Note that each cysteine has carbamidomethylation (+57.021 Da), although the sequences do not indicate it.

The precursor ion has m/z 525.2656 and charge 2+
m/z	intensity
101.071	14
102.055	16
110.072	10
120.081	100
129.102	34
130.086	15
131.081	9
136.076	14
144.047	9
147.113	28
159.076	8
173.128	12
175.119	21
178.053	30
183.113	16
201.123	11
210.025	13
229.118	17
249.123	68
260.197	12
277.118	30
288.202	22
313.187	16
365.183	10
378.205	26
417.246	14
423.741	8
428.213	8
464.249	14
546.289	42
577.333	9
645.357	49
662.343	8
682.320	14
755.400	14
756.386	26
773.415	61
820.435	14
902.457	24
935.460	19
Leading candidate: FEQVEEIR (prob. 0.99)
Chemical formula: C46H72N12O16
Share of listed intensity explained: 63%
Cleavages seen: 7 of 7
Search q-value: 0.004
Neutral mass: 1048.517 Da
Order not fixed by the main ion series: none
Peak assignments:
101.071	14	imm(Q)
102.055	16	imm(E)
110.072	10	none
120.081	100	imm(F)
129.102	34	none
130.086	15	none
131.081	9	none
136.076	14	none
144.047	9	none
147.113	28	none
159.076	8	none
173.128	12	none
175.119	21	y1
178.053	30	none
183.113	16	none
201.123	11	int(VE-CO)
210.025	13	none
229.118	17	int(VE)
249.123	68	a2
260.197	12	none
277.118	30	b2
288.202	22	y2
313.187	16	none
365.183	10	none
378.205	26	y6-H2O²⁺
417.246	14	y3
423.741	8	none
428.213	8	none
464.249	14	none
546.289	42	y4
577.333	9	none
645.357	49	y5
662.343	8	none
682.320	14	none
755.400	14	y6-H2O
756.386	26	y6-NH3
773.415	61	y6
820.435	14	none
902.457	24	y7
935.460	19	none

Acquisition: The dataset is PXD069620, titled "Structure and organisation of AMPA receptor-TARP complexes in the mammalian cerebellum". The sample derives from Sus scrofa domesticus. Native AMPA receptor complexes were purified from pig cerebellar synaptosomes with a GluA4-selective nanobody and analysed by label-free semi-quantitative proteomics to define core subunit and auxiliary subunit (TARP) composition. Triplicate purifications compared digitonin solubilisation, solubilisation with LMNG, and digitonin solubilisation after immunodepletion of GluA2. Sample details: material: cerebellar synaptosome AMPA receptor complexes; treatment: GluA4 nanobody (Nb74) pull-down. Digestion protease: trypsin. MS/MS on Q Exactive Plus, fragmentation by HCD.